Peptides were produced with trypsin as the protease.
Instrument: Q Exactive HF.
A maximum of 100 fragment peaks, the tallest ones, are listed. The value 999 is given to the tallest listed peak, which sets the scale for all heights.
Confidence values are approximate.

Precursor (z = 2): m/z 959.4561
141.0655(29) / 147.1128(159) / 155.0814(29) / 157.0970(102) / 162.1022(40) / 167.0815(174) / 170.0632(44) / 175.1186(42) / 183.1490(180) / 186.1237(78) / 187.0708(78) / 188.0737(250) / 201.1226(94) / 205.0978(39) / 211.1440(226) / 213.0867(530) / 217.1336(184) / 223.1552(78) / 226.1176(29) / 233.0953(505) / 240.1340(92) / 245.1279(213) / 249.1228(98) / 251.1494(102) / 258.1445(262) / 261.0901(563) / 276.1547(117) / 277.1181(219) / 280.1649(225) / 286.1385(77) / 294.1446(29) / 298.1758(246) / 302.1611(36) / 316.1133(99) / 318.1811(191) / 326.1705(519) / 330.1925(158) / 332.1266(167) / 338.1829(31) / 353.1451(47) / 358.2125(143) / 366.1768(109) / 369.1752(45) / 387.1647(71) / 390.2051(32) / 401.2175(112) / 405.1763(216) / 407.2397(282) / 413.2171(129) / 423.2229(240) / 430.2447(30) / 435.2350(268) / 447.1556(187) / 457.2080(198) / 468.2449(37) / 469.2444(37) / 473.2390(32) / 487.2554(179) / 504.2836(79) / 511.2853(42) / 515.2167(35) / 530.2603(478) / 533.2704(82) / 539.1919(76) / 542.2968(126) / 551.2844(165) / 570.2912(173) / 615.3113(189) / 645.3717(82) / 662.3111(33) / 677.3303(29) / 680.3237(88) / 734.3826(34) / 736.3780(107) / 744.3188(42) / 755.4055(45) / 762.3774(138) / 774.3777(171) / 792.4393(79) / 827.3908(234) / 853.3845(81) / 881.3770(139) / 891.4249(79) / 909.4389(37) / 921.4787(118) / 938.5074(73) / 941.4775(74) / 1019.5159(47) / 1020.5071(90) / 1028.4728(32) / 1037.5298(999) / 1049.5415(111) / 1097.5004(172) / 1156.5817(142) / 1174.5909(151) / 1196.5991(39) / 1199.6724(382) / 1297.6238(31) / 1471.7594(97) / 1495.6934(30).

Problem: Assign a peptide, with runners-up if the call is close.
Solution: MEADPSLHPLFEQFEK
Confidence in the match: near certain

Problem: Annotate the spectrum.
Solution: y_8 (1037.5298), b_2 (261.0901), a_2 (233.0953), PSLH internal (435.2350), y_2-H2O (258.1445), PSL internal (298.1758), y_3 (423.2229), y_6 (827.3908), PSL-H2O internal (280.1649), FEQ internal (405.1763), PLFEQ internal (615.3113), b_4 (447.1556), PLFE internal (487.2554), b_3 (332.1266), y_4 (551.2844), y_1 (147.1128), y_9 (1174.5909), PLF internal (358.2125), y_9-H2O (1156.5817), b_8 (881.3770), PLFEQF internal (762.3774), y_2 (276.1547), y_12++ (736.3780), EAD internal (316.1133), y_12 (1471.7594), y_8-NH3 (1020.5071), y_5 (680.3237), PSLHPL internal (645.3717), y_4-H2O (533.2704), a_8 (853.3845), FEQ-H2O internal (387.1647), y_8-H2O (1019.5159), b_7 (744.3188), y_5-H2O (662.3111), SLH internal (338.1829), b_13 (1495.6934)

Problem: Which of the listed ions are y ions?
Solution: y1, y2, y3, y4, y5, y6, y8, y9 and y12.

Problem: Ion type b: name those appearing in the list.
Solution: b2, b3, b4, b7, b8 and b13.

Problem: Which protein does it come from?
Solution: 26S proteasome regulatory subunit RPN9 (RPN9, Q04062), residues 16 to 31.